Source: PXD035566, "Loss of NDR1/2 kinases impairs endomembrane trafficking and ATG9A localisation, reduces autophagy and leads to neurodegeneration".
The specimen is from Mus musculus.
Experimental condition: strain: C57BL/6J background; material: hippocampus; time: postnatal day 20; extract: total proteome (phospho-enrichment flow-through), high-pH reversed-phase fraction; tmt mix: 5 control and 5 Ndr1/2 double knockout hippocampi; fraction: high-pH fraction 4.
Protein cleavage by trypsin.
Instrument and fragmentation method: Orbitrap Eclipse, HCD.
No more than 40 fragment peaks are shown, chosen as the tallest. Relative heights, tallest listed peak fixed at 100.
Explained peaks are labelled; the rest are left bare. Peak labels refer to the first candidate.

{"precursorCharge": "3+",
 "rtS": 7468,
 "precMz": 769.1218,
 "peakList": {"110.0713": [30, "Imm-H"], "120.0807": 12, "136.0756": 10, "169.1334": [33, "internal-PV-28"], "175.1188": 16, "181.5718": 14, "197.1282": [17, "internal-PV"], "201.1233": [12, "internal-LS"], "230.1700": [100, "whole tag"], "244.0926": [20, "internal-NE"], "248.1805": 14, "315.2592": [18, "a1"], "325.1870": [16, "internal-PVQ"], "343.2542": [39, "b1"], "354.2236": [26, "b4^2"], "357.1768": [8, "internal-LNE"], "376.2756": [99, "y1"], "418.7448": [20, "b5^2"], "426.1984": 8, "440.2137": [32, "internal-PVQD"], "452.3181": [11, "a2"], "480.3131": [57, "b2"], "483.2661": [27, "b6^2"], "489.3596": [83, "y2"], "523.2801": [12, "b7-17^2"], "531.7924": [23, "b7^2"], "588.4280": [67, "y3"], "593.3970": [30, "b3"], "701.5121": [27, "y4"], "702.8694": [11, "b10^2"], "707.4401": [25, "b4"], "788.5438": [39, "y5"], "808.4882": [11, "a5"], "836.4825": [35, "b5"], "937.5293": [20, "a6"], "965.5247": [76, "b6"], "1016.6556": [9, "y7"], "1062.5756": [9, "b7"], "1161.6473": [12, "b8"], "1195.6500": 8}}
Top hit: [+229.1629]-LHLNEEPVQDLSIVLK[+229.1629]
ID confidence: 0.99
Modifications: a TMT 6/10/11-plex tag on the N-terminus and a TMT 6/10/11-plex tag on K16 | Molecular formula: C99[13C]8H179N23[15N]2O30 | Monoisotopic mass: 2304.3459 Da | Matched intensity: 93% | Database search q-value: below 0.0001 | Source protein: Pseudouridylate synthase RPUSD2 (Rpusd2, Q149F1) | Location: 200-215 | Species: Mus musculus